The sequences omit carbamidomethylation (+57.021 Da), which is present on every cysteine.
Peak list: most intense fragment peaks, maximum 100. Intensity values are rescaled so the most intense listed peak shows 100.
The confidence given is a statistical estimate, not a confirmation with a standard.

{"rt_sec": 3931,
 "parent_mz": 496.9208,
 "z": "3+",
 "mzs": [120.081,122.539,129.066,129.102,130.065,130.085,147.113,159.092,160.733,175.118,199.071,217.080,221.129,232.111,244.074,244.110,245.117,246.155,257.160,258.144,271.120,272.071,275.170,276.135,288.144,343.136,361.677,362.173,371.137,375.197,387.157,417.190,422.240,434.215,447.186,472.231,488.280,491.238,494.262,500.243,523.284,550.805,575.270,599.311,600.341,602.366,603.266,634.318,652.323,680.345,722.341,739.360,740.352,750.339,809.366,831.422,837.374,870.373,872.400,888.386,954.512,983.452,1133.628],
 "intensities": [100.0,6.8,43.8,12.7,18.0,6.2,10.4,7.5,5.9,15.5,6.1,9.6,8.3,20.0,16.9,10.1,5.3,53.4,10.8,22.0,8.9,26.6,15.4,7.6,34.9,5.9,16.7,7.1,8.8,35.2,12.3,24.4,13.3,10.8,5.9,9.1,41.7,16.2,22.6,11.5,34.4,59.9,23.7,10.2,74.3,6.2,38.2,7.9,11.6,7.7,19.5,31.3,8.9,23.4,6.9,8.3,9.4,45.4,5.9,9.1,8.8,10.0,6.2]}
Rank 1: ECVLRDDLLEAR [confident]
Modified residues: only the fixed ones
Chemical formula: C61H105N19O22S
Theoretical neutral mass: 1487.7402 Da
Precursor error: +0.2 ppm
Matched intensity: 35%
Cleavages seen: 9 of 11
Protein: Rho GTPase-activating protein 45 (ARHGAP45, Q92619)
Location: 135-146
Species: Homo sapiens
Neutral mass: 1487.741 Da
Order taken from the database: E1-C2
Fragment matches: y10 2+ = 600.341 | y9 2+ = 550.805 | y2 = 246.155 | b7-H2O = 870.373 | y4 = 488.280 | y3 = 375.197 | b2-H2O = 272.071 | y8 2+ = 494.262 | y1 = 175.118 | int. LRDD = 500.243 | b8-H2O = 983.452 | b7 = 888.386 | b3-H2O = 371.137 | y7 = 831.422
Probable co-eluting peptide: MREWFSETFQK, 3+, precursor 496.90. Ions: y1 = 147.113 | y2 = 275.170 | b3 = 417.190 | y3 = 422.240 | y4 = 523.284 | b4 = 603.266 | y6 = 739.360 | b5 = 750.339 | b6 = 837.374

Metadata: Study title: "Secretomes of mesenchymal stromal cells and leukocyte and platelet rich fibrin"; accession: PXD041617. Species sampled: Homo sapiens. Conditioned media (48 h supplement-free culture or L-PRF), 3 kDa ultrafiltration, BCA assay, 10 µg protein trypsin digested; 0.5 µg peptides on Ultimate 3000 nano-LC with Orbitrap Exploris 480, label-free quantitation. Experimental condition: material: L-PRF conditioned medium; extract: conditioned medium, 3 kDa ultrafiltration. For digestion, trypsin was used. For these spectra the fragmentation method was HCD.